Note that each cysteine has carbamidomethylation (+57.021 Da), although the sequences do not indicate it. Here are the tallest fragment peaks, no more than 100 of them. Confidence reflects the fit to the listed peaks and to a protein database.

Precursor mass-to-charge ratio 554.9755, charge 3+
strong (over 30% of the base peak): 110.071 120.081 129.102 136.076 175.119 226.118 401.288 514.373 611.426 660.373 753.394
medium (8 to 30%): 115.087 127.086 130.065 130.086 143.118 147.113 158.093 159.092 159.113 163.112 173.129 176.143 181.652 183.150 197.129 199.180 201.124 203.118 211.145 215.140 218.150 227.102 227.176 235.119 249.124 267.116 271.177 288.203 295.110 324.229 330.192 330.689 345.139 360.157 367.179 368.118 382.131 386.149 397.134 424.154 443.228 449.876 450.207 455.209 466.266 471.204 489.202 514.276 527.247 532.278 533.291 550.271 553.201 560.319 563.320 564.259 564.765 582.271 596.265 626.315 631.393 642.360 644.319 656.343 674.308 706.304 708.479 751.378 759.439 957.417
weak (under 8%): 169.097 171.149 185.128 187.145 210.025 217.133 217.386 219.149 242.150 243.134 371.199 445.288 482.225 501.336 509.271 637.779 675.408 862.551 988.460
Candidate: TGADVSIIFVPPTFAK, 0.99
Modifications: none; Formula: C79H123N17O22; Calculated monoisotopic mass: 1661.9029 Da; Share of listed intensity explained: 21%; Bond coverage: 8 of 15; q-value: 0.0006; Source protein: Succinate--CoA ligase [ADP-forming] subunit alpha (sucD, P9WGC7); Taxon: Mycobacterium tuberculosis; Observed mass: 1661.905 Da; Order not fixed by the main ion series: T1-D4, V5-I7, I8-F9, T13-F14
Ion assignments:
147.113,y1
218.150,y2
466.266,y4
563.320,y5
660.373,y6
330.689,y6^2+
759.439,y7
345.139,b4
644.319,b7
129.102,y1-H2O
130.086,y1-NH3
201.124,y2-NH3
642.360,y6-H2O
626.315,b7-H2O
120.081,imm(F)
Probable second peptide in the scan: M[Oxidation]FEEFKEPHYGPPPLLLR/4 at m/z 554.79, with y1 175.119, y2 288.203, b2 295.110, y3 401.288, b3 424.154, y4 514.373, y5 611.426, y6 708.479, y8 862.551

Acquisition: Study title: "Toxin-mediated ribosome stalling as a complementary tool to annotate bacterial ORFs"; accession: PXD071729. The sample analysed here came from Mycobacterium tuberculosis H37Rv. The protein sample was treated with trypsin for digestion. The measurements were made on Orbitrap Eclipse.